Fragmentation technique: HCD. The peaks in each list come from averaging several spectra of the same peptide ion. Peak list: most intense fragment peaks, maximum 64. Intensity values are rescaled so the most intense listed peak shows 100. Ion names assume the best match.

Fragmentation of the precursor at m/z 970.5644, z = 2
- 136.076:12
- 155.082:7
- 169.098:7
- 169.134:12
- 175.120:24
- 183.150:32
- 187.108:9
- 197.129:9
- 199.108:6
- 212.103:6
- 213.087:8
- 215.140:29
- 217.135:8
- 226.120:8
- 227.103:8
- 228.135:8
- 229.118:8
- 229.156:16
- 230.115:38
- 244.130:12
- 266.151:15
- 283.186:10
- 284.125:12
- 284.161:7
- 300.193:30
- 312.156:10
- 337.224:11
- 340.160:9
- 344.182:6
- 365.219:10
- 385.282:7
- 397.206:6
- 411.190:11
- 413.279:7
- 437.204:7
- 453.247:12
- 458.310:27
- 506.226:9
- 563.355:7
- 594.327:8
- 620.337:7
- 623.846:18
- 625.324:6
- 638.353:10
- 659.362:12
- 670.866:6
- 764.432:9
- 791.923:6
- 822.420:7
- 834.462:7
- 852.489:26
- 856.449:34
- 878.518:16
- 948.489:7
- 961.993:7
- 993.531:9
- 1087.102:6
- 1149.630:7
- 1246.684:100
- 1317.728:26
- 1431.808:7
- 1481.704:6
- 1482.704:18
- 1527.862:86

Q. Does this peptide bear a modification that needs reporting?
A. No modification to report.

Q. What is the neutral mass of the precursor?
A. Take the m/z, subtract 1.00728, multiply what remains by 2, and you get 1939.114 Da.

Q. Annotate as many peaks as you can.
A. y1 175.12 | y8 878.52 | y9 993.53 | y11 1149.63 | y12 1246.68 | y12++ 623.85 | y13 1317.73 | y13++ 659.36 | y15 1527.86 | y15++ 764.43 | b2 187.11 | b3 300.19 | b4 413.28 | b2-H2O 169.10 | a4 385.28 | int APG 226.12 | int ATA 244.13

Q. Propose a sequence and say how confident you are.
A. VSLLPIAPGVDFATALSLR (confidence 0.99)

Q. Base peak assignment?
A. mz=1246.684; ion=y12; description=the last 12 residues (PGVDFATALSLR), charge 1+

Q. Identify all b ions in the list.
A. b2, b3 and b4.